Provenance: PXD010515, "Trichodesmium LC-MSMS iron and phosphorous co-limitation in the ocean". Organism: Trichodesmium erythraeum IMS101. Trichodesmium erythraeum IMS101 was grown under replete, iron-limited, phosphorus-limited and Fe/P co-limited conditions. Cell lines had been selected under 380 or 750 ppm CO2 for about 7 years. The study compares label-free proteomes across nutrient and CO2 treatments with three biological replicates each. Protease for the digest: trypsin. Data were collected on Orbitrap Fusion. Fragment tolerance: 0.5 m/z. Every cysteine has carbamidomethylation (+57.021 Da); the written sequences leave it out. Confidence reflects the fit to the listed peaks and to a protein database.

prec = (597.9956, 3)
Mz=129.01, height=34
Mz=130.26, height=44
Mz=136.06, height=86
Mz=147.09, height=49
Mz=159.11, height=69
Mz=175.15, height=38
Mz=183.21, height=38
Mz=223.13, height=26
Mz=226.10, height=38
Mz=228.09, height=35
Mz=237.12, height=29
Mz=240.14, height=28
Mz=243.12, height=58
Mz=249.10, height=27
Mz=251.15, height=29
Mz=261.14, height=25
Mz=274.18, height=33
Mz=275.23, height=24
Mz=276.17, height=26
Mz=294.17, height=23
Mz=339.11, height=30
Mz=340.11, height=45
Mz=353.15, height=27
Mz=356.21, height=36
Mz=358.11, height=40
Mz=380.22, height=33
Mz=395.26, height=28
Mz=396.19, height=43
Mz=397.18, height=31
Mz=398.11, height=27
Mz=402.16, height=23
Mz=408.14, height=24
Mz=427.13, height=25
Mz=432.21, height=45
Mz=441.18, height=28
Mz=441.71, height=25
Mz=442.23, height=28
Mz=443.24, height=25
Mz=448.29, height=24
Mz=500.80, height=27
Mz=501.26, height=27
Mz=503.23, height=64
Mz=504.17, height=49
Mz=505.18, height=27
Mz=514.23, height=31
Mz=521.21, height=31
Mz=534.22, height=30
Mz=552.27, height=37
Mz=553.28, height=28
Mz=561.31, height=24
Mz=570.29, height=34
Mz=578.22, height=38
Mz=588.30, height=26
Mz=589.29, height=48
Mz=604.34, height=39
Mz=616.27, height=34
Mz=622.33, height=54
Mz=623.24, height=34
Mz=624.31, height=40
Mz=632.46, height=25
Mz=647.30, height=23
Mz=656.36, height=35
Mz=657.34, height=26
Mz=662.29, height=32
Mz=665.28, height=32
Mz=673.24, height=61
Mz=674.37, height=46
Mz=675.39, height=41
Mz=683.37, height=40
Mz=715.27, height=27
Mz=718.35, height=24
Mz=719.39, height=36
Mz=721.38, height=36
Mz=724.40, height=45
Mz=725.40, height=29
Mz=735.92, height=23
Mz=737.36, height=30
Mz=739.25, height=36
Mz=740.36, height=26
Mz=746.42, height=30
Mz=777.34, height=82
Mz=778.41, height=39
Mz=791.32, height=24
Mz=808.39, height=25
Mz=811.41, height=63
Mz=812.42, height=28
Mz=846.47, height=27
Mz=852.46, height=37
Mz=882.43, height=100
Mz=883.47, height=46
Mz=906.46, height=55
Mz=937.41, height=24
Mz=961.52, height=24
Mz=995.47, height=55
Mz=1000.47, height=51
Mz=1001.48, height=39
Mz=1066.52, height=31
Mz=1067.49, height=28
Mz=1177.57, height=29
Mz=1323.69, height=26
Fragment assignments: y8 882.43; y7 811.41; y9 995.47; y1 147.09; y8 isotope 883.47; y6 724.40; b3 356.21; y13 2+ 719.39; b2 228.09; y12 2+ 662.29; y10 1066.52; b3-NH3 339.11; y11-NH3 or a11 1177.57; y7 isotope 812.42; y12 1323.69; y8 2+ 441.71; y5 2+ 294.17
Interpretation: INQIEQAIASHQQAIK 99%
Mods: none
Calculated mass: 1790.9639 Da
Precursor mass error: +0.6 ppm
Share of listed intensity explained: 19%
Bonds covered: 10 of 15
Protein's organism: Trichodesmium erythraeum
Observed mass: 1790.965 Da